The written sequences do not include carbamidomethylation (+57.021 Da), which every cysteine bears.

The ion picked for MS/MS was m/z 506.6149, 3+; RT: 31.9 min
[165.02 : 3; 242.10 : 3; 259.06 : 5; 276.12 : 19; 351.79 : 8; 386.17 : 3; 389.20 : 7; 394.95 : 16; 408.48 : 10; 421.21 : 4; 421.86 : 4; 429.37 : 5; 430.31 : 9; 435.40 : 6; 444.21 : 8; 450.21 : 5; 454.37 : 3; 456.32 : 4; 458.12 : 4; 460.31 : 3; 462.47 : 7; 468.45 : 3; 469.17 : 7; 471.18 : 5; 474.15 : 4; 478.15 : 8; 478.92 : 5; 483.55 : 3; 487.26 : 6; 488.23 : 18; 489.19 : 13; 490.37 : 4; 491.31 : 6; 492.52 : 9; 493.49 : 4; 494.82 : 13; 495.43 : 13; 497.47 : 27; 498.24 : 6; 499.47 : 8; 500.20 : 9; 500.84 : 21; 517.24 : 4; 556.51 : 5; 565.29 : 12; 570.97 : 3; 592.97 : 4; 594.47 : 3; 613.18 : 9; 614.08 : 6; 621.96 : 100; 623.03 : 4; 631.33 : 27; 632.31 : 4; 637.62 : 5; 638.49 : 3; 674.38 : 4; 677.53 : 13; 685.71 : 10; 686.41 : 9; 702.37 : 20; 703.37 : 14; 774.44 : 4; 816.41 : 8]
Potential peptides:
  FQIKGEIANQLEK, confident
PTMs: none
Chemical formula: C68H112N18O21
Precursor error: -1.4 ppm
Share of listed intensity explained: 43%
Cleavages seen: 2 of 12
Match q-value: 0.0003
Peptide ends: one end was not made by the enzyme
Fragment ions:
- y2 or b2, 276.12
- y6++, 351.79
- y7++ or b7++, 408.48
- b8++, 444.21
- b4-NH3 or y4-NH3, 500.20
- parent-H2O+++, 500.84
- y10++ or b10++, 565.29
- y11++ or b11++, 621.96
- y5, 631.33
- y5 iso1, 632.31
- b12-H2O++ or y12-NH3++, 677.53
- y6, 702.37
- b7, 816.41

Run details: Recorded for this sample: run type: standard; material: synthetic tryptic peptide pool. Acquisition: CID on Orbitrap Fusion ETD. Expect fragment mass errors of up to 0.5 m/z. No biological sample was used; the peptides were synthesised.